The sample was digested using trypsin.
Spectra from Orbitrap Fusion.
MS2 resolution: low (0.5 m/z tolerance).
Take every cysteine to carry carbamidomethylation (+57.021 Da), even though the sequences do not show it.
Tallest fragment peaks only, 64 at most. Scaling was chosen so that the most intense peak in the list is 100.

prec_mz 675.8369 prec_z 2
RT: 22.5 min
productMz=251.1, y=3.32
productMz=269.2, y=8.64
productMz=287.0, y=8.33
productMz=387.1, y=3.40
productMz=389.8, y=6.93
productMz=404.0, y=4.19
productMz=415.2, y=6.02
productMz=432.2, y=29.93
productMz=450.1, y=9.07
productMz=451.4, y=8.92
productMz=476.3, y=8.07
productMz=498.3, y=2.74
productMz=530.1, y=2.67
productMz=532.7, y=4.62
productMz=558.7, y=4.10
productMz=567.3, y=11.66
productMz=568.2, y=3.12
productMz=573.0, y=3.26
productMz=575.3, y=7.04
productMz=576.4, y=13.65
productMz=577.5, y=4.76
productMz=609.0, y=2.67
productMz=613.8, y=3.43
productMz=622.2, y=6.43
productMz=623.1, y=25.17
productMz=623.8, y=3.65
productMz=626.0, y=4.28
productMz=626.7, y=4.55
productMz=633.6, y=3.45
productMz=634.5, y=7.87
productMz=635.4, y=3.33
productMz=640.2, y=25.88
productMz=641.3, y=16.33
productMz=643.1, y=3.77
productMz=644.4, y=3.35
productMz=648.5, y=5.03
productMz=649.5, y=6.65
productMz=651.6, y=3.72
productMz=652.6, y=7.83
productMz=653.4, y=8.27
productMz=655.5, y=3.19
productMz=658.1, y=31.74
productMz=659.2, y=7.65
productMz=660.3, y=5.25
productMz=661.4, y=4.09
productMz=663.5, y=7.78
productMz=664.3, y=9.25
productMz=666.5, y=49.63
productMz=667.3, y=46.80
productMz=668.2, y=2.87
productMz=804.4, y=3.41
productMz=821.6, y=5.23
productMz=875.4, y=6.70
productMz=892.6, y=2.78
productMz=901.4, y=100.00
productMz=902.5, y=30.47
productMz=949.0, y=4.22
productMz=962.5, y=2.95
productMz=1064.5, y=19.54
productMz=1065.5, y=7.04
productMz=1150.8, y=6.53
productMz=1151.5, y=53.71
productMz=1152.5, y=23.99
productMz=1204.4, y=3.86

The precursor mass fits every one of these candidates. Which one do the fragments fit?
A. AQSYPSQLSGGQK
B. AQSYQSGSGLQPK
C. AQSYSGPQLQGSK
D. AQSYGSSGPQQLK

Option A. Totals of matched b and y ions: 15 for A, 11 for B, 11 for C and 11 for D.

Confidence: high
Annotation: {"y9": 901.4, "y11": 1151.5, "precursor-H2O^2+": 666.5, "y9 isotope": 902.5, "b4-H2O": 432.2, "y12^2+": 640.2, "y11 isotope": 1152.5, "y10": 1064.5, "y11^2+": 576.4, "y11-H2O^2+": 567.3, "b4": 450.1, "b3-H2O": 269.2, "b3": 287.0, "y5": 476.3, "y10 isotope": 1065.5, "b8": 875.4, "y10^2+": 532.7, "b12": 1204.4, "y8": 804.4, "b9": 962.5, "b5-NH3": 530.1}